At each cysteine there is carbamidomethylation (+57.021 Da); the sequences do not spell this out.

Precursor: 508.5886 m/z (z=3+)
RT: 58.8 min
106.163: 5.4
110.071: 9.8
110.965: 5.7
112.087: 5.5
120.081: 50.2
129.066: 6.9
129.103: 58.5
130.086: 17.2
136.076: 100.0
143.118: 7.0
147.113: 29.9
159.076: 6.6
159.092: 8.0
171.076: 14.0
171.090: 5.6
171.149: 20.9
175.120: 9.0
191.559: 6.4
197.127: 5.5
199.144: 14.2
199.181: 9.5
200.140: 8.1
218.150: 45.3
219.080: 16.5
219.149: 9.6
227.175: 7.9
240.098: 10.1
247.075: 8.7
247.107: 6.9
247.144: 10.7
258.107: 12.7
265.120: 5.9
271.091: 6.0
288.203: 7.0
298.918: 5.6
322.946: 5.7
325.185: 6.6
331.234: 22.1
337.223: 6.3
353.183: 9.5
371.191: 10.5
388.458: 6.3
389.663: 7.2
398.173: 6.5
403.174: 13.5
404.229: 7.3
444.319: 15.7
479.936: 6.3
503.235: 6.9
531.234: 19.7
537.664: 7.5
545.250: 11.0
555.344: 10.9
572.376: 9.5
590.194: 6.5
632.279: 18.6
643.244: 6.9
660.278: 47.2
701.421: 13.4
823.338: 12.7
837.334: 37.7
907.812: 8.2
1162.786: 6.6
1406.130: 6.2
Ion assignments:
- y1 +K, 147.11
- y2 +A, 218.15
- y3 +I, 331.23
- y4 +L, 444.32
- y5 +Q, 572.38
- y6 +E, 701.42
- b2 +DM, 247.08
- b3 +R, 403.17
- b4 +Q, 531.23
- b5 +E, 660.28
- b6 +Y, 823.34
- y1-18, 129.10
- y1-17, 130.09
- y2-18, 200.14
- b5-17, 643.24
- a2, 219.08
- a5, 632.28
- int LI-28, 199.18
- int LI, 227.18
- int QE-18, 240.10
- int QE, 258.11
- int EQL-18, 353.18
- int EQL, 371.19
- int MRQE, 545.25
- R-17 immonium, 112.09
- Y immonium, 136.08
Likeliest peptide: DMRQEYEQLIAK (0.99)
Chemical formula: C65H106N18O22S; Calculated monoisotopic mass: 1522.7450 Da; Share of listed intensity explained: 59%; From protein: Keratin, type I cytoskeletal 9 (KRT9, P35527); Position in protein: 325-336; Neutral mass: 1522.744 Da; Cleavage: one end was not made by the enzyme

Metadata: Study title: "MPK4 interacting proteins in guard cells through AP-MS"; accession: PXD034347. The sample was sourced from Arabidopsis thaliana. Conditions of this sample: treatment: bait: anti-FLAG immunoprecipitation; extract: anti-FLAG immunoprecipitate. Digestion enzyme: trypsin. Which instrument and fragmentation? Q Exactive and HCD.